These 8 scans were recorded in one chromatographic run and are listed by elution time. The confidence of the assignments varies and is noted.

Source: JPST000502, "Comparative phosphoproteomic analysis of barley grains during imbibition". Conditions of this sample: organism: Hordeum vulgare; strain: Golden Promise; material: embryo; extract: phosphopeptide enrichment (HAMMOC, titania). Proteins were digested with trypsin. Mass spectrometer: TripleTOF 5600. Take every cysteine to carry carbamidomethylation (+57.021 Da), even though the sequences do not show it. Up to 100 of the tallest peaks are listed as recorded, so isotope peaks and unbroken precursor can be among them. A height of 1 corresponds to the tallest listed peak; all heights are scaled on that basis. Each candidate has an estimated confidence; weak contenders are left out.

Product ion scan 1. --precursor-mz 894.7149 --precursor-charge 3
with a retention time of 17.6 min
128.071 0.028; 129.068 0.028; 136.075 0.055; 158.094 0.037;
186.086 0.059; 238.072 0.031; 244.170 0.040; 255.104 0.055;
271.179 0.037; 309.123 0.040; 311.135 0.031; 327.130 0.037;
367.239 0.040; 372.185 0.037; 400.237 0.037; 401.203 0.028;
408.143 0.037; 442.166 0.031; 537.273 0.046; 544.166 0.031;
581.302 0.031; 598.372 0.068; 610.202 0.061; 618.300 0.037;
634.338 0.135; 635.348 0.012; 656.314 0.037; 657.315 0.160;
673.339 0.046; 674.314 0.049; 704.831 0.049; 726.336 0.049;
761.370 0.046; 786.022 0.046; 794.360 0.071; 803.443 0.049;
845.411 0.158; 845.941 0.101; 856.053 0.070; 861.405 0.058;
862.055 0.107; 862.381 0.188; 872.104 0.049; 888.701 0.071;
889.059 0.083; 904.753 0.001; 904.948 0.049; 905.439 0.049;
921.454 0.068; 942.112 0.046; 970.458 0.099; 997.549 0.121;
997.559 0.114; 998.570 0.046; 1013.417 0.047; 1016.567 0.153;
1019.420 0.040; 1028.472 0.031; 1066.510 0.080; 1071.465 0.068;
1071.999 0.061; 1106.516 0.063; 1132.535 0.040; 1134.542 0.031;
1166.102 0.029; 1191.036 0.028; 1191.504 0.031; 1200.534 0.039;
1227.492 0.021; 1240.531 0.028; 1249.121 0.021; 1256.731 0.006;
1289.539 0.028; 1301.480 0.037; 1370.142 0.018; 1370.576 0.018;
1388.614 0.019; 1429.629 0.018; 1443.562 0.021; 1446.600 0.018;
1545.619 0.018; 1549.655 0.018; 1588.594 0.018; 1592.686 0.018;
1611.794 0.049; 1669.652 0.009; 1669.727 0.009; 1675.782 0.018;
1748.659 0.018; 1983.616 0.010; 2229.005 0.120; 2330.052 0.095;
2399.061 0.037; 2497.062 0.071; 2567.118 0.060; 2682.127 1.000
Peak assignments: 271.179 y4++, 997.549 y9+, 618.300 y11++ +GT(+79.97), 761.370 y14++ +ASQ, 861.405 y16++ +SL, 904.948 y17++ +S, 970.458 y18++ +M, 1071.465 y20++ +SD, 2229.005 y21+ +S, 2330.052 y22+ +T, 2497.062 y23+ +S(+79.97), 186.086 b2+ +NA, 921.454 y18-H3PO4++, 2399.061 y23-H3PO4+, 1240.531 y23-NH3++, 255.104 b3-H3PO4+, 1301.480 b13-H2O+, 158.094 a2+, 862.055 parent-H3PO4+++, 888.701 parent-H2O+++, 2682.127 parent+
Match: NAS(+79.97)TSSDMSSLASQGT(+79.97)PSNSAPLRR
Conf.: weak, 40%
Other candidates: NASTS(+79.97)SDMSSLASQGT(+79.97)PSNSAPLRR [very weak, 20%]; NAST(+79.97)SSDMSSLASQGT(+79.97)PSNSAPLRR [very weak, 15%]; NASTSS(+79.97)DMSSLASQGT(+79.97)PSNSAPLRR [very weak, 10%]; none of these [very weak, 15%]
Same sequence; the site is what is uncertain.

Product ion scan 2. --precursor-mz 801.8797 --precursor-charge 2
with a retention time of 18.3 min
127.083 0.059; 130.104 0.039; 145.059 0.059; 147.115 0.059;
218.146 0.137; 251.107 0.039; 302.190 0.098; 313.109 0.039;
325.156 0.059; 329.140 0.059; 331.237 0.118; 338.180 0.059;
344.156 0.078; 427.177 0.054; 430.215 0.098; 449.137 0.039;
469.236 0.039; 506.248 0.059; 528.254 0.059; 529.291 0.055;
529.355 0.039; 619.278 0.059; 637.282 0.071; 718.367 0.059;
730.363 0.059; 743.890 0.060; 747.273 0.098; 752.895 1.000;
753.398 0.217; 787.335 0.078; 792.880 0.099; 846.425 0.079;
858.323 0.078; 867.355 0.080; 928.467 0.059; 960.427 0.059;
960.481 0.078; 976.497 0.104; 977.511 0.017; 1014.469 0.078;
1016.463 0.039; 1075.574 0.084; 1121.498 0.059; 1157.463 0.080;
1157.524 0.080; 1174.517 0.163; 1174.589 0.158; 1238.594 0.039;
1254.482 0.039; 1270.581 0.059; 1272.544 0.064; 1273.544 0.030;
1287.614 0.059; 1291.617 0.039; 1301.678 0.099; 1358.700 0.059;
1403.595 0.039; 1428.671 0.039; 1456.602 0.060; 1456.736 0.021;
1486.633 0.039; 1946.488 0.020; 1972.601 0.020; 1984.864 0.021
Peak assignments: 147.115 y1+ +K, 218.146 y2+ +A, 331.237 y3+ +L, 976.497 y9+, 1075.574 y10+ +V, 1157.524 b10+, 1272.544 b11+ +D, 430.215 b4-H3PO4+, 529.291 b5-H3PO4+, 846.425 b8-H3PO4+, 960.481 b9-H3PO4+, 1358.700 b13-H3PO4+, 752.895 parent-H3PO4++, 792.880 parent-H2O++, 753.398 parent-H3PO4++ isotope, 1273.544 b11+ isotope
Match: GRFS(+79.97)VTSENVDLAK
Conf.: strong, 90%
Other candidates: nothing close
Monoisotopic mass: 1601.7451 Da | Intensity explained: 46% | Backbone bonds with an ion: 6 of 13 | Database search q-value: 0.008 | Order not shown by the fragments: G1-S4, T6-V10

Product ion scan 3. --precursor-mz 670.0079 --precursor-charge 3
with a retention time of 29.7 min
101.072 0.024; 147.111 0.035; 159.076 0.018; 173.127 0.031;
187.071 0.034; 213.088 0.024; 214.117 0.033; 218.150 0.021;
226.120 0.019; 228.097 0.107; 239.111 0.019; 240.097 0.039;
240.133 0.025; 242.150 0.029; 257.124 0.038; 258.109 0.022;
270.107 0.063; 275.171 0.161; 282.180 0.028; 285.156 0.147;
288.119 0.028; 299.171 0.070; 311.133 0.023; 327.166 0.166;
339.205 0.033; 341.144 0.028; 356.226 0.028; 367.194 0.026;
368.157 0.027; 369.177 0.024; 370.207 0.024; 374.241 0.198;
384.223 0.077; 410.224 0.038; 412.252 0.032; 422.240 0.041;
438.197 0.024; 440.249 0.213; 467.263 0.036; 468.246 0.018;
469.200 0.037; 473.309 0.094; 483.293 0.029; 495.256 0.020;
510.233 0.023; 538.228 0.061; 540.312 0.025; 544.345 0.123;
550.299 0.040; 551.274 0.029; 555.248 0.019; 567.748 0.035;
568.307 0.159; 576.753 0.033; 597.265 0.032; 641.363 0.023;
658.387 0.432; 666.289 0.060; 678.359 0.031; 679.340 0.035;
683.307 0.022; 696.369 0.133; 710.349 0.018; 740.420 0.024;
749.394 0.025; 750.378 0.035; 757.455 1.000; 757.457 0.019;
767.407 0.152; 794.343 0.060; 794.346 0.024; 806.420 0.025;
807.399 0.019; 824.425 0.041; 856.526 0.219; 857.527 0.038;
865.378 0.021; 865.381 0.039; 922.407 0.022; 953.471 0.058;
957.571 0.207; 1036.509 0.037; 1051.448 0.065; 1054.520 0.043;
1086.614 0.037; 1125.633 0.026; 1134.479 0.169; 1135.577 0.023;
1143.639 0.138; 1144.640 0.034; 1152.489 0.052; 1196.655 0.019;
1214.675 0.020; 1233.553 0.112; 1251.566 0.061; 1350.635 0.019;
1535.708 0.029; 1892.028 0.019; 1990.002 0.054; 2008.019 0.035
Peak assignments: 147.111 y1+ +K, 218.150 y2+ +A, 275.171 y3+ +G, 374.241 y4+ +V, 473.309 y5+ +V, 544.345 y6+ +A, 658.387 y7+ +N, 757.457 y8+ +V, 856.526 y9+ +V, 957.571 y10+ +T, 1086.614 y11+ +E, 1143.639 y12+ +G, 1214.675 y13+ +A, 159.076 b2+ +TG, 538.228 b5+ +S(+79.97)VL, 666.289 b6+ +Q, 794.343 b7+ +Q, 865.381 b8+ +A, 922.407 b9+ +G, 1051.448 b10+ +E, 1152.489 b11+ +T, 1251.566 b12+ +V, 1350.635 b13+ +V, 1535.708 b15+ +NA, 356.226 y4-H2O+, 641.363 y7-NH3+, 1125.633 y12-H2O+, 1196.655 y13-H2O+, 228.097 b3-H3PO4+, 327.166 b4-H3PO4+, 440.249 b5-H3PO4+, 568.307 b6-H3PO4+, 696.369 b7-H3PO4+, 767.407 b8-H3PO4+, 824.425 b9-H3PO4+, 953.471 b10-H3PO4+, 1054.520 b11-H3PO4+, 1134.479 b11-H2O+, 1233.553 b12-H2O+, 510.233 a5+, 2008.019 parent+, 187.071 internal GE, 214.117 internal VN, 240.097 internal AGE-H2O, 242.150 internal LQ, 257.124 internal QQ, 258.109 internal AGE, 270.107 internal GET-H2O, 285.156 internal VNA, 288.119 internal GET, 370.207 internal LQQ, 384.223 internal VVNA, 101.072 imm Q, 857.527 y9+ isotope, 1144.640 y12+ isotope
Match: TGS(+79.97)VLQQAGETVVNAVVGAK
Conf.: strong, 90%
Other candidates: T(+79.97)GSVLQQAGETVVNAVVGAK [very weak, 5%]
Same sequence; the site is what is uncertain.
Monoisotopic mass: 2007.0038 Da | Intensity explained: 66% | Backbone bonds with an ion: 16 of 19 | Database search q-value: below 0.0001 | Order not shown by the fragments: T1-G2, S3-L5

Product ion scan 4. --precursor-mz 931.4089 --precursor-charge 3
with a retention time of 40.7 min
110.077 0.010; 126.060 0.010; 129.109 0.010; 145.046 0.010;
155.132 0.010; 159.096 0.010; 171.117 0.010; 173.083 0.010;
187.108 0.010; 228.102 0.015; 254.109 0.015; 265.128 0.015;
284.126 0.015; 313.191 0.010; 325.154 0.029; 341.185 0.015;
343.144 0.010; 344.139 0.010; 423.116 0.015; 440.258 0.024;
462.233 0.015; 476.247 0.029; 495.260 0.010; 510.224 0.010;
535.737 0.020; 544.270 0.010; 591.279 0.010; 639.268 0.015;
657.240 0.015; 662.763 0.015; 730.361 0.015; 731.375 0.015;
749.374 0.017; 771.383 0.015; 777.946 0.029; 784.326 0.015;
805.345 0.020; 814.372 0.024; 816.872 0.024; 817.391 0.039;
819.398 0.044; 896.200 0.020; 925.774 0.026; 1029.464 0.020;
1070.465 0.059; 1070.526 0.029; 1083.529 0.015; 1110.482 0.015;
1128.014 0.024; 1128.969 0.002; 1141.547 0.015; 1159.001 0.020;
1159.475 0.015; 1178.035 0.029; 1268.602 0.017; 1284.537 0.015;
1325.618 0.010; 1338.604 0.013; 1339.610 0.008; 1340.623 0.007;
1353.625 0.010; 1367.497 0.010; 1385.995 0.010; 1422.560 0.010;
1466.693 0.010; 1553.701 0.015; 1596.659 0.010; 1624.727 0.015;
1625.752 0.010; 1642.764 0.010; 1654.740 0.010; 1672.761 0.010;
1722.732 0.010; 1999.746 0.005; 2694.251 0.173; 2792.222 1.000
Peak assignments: 476.247 y4+, 591.279 y5+ +D, 819.398 y7+ +VE, 1070.465 y9+ +HN, 535.737 y9++, 1141.547 y10+ +A, 1654.740 y15+, 1128.014 y20++, 1722.732 b16+, 1159.001 b21++, 1268.602 y23-H3PO4++, 228.102 b3-H3PO4+, 341.185 b4-H3PO4+, 440.258 b5-H3PO4+, 1553.701 b15-H3PO4+, 1624.727 b16-H3PO4+, 2792.222 parent+
Match: TGS(+79.97)LVEDEARANEQAAHNVEDETAR
Conf.: moderate, 80%
Other candidates: T(+79.97)GSLVEDEARANEQAAHNVEDETAR [very weak, 10%]
Same sequence; the site is what is uncertain.

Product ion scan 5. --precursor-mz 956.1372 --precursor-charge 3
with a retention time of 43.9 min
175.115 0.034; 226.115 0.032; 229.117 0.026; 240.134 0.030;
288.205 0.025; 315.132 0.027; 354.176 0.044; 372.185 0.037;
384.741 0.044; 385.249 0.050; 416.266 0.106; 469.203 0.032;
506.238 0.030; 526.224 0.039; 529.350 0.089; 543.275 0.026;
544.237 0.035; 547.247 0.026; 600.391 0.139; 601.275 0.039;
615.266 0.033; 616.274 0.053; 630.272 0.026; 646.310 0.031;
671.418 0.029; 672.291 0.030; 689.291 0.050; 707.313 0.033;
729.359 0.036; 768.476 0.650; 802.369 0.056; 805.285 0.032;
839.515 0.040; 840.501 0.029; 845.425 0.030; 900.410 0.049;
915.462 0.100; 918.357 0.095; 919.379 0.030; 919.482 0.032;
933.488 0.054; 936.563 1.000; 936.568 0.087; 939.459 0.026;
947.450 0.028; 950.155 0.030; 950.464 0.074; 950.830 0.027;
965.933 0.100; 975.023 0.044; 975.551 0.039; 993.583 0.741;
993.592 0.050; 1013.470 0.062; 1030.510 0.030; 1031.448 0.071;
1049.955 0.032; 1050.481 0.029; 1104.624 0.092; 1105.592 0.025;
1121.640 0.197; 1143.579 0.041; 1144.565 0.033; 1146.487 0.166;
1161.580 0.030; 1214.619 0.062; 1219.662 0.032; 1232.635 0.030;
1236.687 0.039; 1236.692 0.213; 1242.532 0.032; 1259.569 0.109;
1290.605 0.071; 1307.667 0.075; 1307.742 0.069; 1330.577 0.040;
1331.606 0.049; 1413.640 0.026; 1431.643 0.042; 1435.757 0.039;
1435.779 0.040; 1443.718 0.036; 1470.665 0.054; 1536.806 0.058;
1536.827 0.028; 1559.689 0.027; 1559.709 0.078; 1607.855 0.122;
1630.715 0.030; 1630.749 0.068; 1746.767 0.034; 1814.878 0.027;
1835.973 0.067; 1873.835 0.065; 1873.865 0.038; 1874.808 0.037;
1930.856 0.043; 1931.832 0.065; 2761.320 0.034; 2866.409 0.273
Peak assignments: 288.205 y2+ +LR, 416.266 y4+ +GA, 529.350 y5+ +L, 600.391 y6+ +A, 671.418 y7+ +A, 768.476 y8+ +P, 384.741 y8++, 839.515 y9+ +A, 936.563 y10+ +P, 993.583 y11+ +G, 1121.640 y12+ +Q, 1236.687 y13+ +D, 1435.757 y16+ +GAA, 1536.806 y17+ +T, 1607.855 y18+ +A, 1835.973 y20+ +DL, 975.023 y21++ +L, 805.285 b7+, 918.357 b8+ +L, 1031.448 b9+ +L, 1146.487 b10+ +D, 1259.569 b11+ +L, 1330.577 b12+ +A, 1431.643 b13+ +T, 1559.689 b15+ +GA, 1630.749 b16+ +A, 1873.835 b18+ +DQ, 1930.856 b19+ +G, 1104.624 y12-NH3+, 1219.662 y13-NH3+, 1242.532 b11-NH3+, 1413.640 b13-H2O+, 1470.665 b14-H2O+, 950.155 parent-H2O+++, 950.464 parent-NH3+++, 2866.409 parent+, 229.117 internal LD, 240.134 internal APA, 315.132 internal ADQ, 354.176 internal QGPA
Match: VSSSY(+79.97)SNLLDLATGAADQGPAPAALGALR
Conf.: strong, 85%
Other candidates: none of these [very weak, 15%]
Monoisotopic mass: 2865.3910 Da | Intensity explained: 65% | Backbone bonds with an ion: 19 of 28 | Order not shown by the fragments: V1-N7, G14-A15, G26-A27, L28-R29

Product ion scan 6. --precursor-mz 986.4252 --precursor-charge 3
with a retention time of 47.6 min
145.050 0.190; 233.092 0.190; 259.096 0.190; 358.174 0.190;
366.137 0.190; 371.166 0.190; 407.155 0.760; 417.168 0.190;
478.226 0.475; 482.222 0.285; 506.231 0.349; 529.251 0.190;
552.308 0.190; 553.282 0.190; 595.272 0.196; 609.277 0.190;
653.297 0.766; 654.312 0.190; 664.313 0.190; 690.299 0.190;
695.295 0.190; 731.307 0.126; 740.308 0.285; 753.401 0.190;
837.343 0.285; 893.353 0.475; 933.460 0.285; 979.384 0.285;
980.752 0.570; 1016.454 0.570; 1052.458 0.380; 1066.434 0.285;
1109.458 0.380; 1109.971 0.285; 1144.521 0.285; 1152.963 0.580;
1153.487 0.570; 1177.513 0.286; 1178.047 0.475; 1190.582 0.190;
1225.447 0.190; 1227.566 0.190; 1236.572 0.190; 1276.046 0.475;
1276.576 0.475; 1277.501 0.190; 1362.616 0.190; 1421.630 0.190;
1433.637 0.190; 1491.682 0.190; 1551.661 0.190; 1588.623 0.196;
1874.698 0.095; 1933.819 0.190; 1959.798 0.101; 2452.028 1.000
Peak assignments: 595.272 y4+, 695.295 y10++, 1588.623 y13+ +GAA, 1052.458 y18++, 1109.458 y19++ +N, 1152.963 y20++ +S, 2452.028 y21+ +F, 1276.046 y22++ +V, 407.155 b3+ +YDQ, 506.231 b4+ +V, 653.297 b5+ +F, 740.308 b6+ +S, 664.313 y5-H3PO4+, 1016.454 y8-H3PO4+, 1144.521 y9-H3PO4+, 1225.447 y9-NH3+, 1362.616 y11-H3PO4+, 1433.637 y12-H3PO4+, 1177.513 y21-H3PO4++, 837.343 b7-NH3+, 1551.661 b15-NH3+, 478.226 a4+, 980.752 parent-NH3+++
Match: YDQVFSNSNQSVGAAFQHSQS(+79.97)YQER
Conf.: moderate, 75%
Other candidates: YDQVFSNSNQSVGAAFQHS(+79.97)QSYQER [very weak, 20%]
Same sequence; the site is what is uncertain.

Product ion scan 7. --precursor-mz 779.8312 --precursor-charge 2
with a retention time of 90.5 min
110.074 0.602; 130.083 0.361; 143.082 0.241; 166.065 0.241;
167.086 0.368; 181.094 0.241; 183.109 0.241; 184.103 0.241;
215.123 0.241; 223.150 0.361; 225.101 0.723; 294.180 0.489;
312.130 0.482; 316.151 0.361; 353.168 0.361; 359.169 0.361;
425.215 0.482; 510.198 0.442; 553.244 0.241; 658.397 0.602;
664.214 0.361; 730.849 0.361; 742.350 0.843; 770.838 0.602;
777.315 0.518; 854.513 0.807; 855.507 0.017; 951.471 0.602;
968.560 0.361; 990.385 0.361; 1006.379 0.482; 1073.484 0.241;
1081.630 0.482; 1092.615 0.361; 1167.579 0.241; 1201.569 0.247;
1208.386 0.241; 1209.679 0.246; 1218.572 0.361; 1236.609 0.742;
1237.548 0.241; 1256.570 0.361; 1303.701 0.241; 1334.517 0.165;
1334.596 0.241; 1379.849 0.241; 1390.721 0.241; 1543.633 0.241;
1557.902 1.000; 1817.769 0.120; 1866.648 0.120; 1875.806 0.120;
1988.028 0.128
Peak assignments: 294.180 y2+ +FK, 425.215 y3+ +M, 1334.596 y11+, 225.101 b2+ +SH, 312.130 b3+ +S, 1006.379 b9+, 130.083 y1-NH3+, 1236.609 y11-H3PO4+, 510.198 b5-H3PO4+, 730.849 parent-H3PO4++, 770.838 parent-H2O++
Match: SHSS(+79.97)EGDLLQMFK
Conf.: moderate, 80%
Other candidates: SHS(+79.97)SEGDLLQMFK [very weak, 15%]
Same sequence; the site is what is uncertain.

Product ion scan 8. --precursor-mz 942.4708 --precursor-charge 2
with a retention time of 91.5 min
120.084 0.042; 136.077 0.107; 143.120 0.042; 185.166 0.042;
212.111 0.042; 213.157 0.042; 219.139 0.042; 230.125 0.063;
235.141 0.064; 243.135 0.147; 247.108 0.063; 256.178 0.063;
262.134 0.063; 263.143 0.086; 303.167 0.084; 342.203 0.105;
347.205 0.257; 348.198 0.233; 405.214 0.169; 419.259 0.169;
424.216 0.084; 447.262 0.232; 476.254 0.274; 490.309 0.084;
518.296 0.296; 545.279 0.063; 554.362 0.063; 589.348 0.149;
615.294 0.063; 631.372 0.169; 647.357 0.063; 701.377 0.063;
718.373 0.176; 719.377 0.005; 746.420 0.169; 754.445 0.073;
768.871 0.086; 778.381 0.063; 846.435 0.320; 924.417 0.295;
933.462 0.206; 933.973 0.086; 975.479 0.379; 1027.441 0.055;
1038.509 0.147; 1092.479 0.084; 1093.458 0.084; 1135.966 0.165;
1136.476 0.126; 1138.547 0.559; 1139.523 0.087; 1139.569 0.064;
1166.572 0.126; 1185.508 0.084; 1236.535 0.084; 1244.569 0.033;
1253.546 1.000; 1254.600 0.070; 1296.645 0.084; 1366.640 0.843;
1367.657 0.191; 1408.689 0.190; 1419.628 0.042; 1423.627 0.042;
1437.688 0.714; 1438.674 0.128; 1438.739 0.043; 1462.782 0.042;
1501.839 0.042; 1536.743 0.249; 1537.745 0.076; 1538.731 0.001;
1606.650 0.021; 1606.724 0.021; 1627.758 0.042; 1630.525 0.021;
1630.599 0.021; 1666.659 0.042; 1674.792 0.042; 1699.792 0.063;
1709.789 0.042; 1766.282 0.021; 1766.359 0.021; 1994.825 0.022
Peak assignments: 347.205 y3+ +TAR, 476.254 y4+ +E, 718.373 y6+ +EL, 846.435 y7+ +Q, 975.479 y8+ +E, 1138.547 y9+ +Y, 1253.546 y10+ +D, 1366.640 y11+ +L, 1437.688 y12+ +A, 1536.743 y13+ +V, 768.871 y13++, 1699.792 y14+ +Y, 348.198 b3+ +LAY, 447.262 b4+ +V, 518.296 b5+ +A, 631.372 b6+ +L, 746.420 b7+ +D, 1038.509 b9+ +YE, 1166.572 b10+ +Q, 1408.689 b12+ +EL, 1236.535 y10-NH3+, 933.462 parent-H2O++, 243.135 internal EL, 405.214 internal AYVA, 136.077 imm Y, 719.377 y6+ isotope, 1537.745 y13+ isotope
Match: LAYVALDYEQELETAR
Conf.: very strong, 99%
Other candidates: nothing close
Monoisotopic mass: 1882.9313 Da | Intensity explained: 65% | Backbone bonds with an ion: 11 of 15 | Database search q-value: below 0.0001 | Order not shown by the fragments: L1-A2, E11-L12, T14-R16